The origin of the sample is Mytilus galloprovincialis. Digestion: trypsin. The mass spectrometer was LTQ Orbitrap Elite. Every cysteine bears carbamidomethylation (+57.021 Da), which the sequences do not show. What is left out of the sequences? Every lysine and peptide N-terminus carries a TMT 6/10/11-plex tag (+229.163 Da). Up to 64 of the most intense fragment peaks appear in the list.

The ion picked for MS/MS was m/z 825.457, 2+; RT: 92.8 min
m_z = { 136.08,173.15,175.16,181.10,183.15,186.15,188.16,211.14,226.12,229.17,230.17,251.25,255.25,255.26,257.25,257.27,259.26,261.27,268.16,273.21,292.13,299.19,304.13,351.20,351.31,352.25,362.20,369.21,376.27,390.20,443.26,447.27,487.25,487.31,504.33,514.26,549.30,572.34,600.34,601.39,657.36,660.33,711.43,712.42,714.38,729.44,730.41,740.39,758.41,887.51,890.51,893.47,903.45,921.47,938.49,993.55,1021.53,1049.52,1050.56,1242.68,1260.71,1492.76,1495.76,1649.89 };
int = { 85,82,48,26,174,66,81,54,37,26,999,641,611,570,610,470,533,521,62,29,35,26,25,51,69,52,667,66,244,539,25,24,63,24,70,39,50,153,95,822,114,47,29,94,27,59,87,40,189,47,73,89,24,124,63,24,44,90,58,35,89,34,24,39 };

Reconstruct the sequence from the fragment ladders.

Taking the precursor at m/z 825.457 with its charge of 2+, we get a neutral mass of 1648.899 Da.

Start at 19.018 (water plus a proton) and follow the y series from the C-terminus:
y1 376.27: +357.25 = K(+229.16)
y2 504.33: +128.06 = Q
y3 601.39: +97.06 = P
y4 729.44: +128.05 = Q
y6 993.55: +264.11 = a gap consistent with T + Y
y ion 1260.71: +267.16 = a gap that this step does not resolve
Step from the last y ion to MH+: 389.20 = C(+57.02) with the terminal +229.16

b ions read from the N-terminal end; the starting point is a proton (1.007):
b1 390.20: +389.19 = C(+57.02) with the terminal +229.16
b2 487.25: +97.05 = P
b3 600.34: +113.09 = L/I
b4 657.36: +57.02 = G
b5 758.41: +101.05 = T
b6 921.47: +163.06 = Y
b7 1049.52: +128.05 = Q
Final b -> MH+ less water: 582.38 = a gap that this step does not resolve

The match is CPIGTYQPQK (calculated mass 1648.901 Da). The steps do not tell L from I, so the letters chosen there are not shown by the ladders.

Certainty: confident, 99%
Explained peaks:
136.08 → Imm-Y
230.17 → tag ion
268.16 → internal-PIG
362.20 → a1
369.21 → internal-PIGT
376.27 → y1
390.20 → b1
487.25 → b2
487.31 → y2-NH3
504.33 → y2
572.34 → a3
600.34 → b3
601.39 → y3
657.36 → b4
660.33 → internal-PIGTYQ
711.43 → y4-H2O
712.42 → y4-NH3
729.44 → y4
730.41 → a5
740.39 → b5-H2O
758.41 → b5
893.47 → a6
903.45 → b6-H2O
921.47 → b6
993.55 → y6
1021.53 → a7
1049.52 → b7
1260.71 → y9